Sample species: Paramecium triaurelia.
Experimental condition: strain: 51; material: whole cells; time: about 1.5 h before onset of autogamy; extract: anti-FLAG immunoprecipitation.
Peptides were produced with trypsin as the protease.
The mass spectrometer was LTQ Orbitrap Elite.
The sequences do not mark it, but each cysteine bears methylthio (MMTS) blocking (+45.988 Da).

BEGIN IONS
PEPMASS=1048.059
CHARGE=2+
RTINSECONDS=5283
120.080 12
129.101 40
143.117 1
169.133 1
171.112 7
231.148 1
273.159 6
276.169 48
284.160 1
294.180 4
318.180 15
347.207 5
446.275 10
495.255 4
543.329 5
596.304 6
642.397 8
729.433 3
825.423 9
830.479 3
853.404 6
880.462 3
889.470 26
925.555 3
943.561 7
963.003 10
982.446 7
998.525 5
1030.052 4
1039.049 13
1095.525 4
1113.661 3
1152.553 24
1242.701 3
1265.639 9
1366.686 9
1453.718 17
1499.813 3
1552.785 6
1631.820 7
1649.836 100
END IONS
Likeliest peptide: VAFKPVSTIGLEQETSNFK
Confidence in the match: 99%
PTMs: none
Elemental formula: C95H151N23O30
Explained intensity: 97%
Neutral mass: 2094.103 Da
Stretches of unproven order: Q13-E14, S16-N17, F18-K19
Fragment ions: 294.180 y2 | 495.255 y4 | 596.304 y5 | 853.404 y7 | 982.446 y8 | 1095.525 y9 | 1152.553 y10 | 1265.639 y11 | 1366.686 y12 | 1453.718 y13 | 1552.785 y14 | 1649.836 y15 | 825.423 y15++ | 889.470 y16++ | 963.003 y17++ | 998.525 y18++ | 171.112 b2 | 318.180 b3 | 446.275 b4 | 543.329 b5 | 642.397 b6 | 729.433 b7 | 830.479 b8 | 943.561 b9 | 1113.661 b11 | 1242.701 b12 | 1499.813 b14 | 129.101 y1-H2O | 276.169 y2-H2O | 1631.820 y15-H2O | 880.462 y16-H2O++ | 925.555 b9-H2O | 143.117 a2 | 1039.049 parent-H2O++ | 284.160 int(PVS) | 347.207 int(AFK) | 120.080 Imm-F